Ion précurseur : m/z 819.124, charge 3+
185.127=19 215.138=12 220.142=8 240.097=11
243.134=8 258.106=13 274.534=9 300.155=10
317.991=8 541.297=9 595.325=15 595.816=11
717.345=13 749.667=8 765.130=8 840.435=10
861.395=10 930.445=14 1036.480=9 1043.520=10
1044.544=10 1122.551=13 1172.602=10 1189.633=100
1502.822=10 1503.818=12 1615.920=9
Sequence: ALEQVDLAISLIPYTFHANVIK - toss-up, 60%
Observed mass: 2454.350 Da
Fragment annotation: 1189.633 = y10, 185.127 = b2, 595.325 = y10^2, 258.106 = int(EQ), 215.138 = int(LE-28), 1503.818 = y13 iso1, 240.097 = int(EQ-18), 1172.602 = y10-17, 300.155 = int(DLA), 1502.822 = y13, 840.435 = b8, 1615.920 = y14, 541.297 = b5, 243.134 = int(LE)

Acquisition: The sample under study is from Aspergillus brasiliensis CBS 101740. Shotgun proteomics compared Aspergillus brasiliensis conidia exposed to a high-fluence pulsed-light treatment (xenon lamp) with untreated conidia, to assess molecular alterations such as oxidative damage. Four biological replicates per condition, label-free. Recorded for this sample: strain: CBS 101740; material: conidia; treatment: pulsed light; dose: 1.24 J/cm2. The digest was prepared with trypsin. Instrument: Q Exactive HF.